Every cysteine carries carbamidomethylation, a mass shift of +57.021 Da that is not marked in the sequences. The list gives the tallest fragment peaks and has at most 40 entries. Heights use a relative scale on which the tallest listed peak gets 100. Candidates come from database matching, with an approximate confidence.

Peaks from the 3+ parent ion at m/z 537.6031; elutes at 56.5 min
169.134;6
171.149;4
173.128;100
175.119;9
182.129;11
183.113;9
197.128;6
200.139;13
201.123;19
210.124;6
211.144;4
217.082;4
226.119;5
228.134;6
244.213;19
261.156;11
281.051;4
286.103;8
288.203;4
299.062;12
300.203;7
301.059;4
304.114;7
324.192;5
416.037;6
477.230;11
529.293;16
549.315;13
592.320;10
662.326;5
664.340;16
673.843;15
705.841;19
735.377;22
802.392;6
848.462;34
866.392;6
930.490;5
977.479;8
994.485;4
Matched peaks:
173.128 → a2
183.113 → b2-H2O
201.123 → b2
217.082 → int(SE)
261.156 → y2
286.103 → int(SSE-H2O)
304.114 → int(SSE)
477.230 → y4
662.326 → y11++
673.843 → y12-CH4SO++
705.841 → y12++
802.392 → y7-CH4SO
866.392 → y7
930.490 → y8-CH4SO
994.485 → y8
Best match: SLSSELKM[Oxidation]EISENK
Conf.: high
Modifications: oxidation on M8 | Elemental formula: C66H115N17O27S | Calculated monoisotopic mass: 1609.7869 Da | Error: +0.4 ppm | Explained intensity: 48% | Cleavages seen: 6 of 13 | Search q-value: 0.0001 | Species: Entamoeba histolytica
Probably mixed in: QVLADFVQR, 2+, precursor 538.30. Ions: y1 175.119, b2 228.134, y4 549.315, y5 664.340, y6 735.377, y7 848.462

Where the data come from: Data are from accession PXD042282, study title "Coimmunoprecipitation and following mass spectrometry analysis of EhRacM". Species: Entamoeba histolytica HM-1:IMSS. The study asks which proteins bind the Rho small GTPase EhRacM, a negative regulator of macropinocytosis in Entamoeba histolytica. HA-tagged EhRacM and an empty HA vector (mock) were expressed in trophozoites, crosslinked, and immunoprecipitated with anti-HA. Three independent co-IP pairs were analysed by shotgun proteomics. Sample details: strain: HM-1:IMSS; material: trophozoites; genotype: empty vector (pEhEx-HA mock); treatment: DSP crosslinking; medium: BIS medium; extract: anti-HA co-immunoprecipitation eluate. The peptides result from digestion with trypsin. The instrument was Orbitrap Fusion Lumos.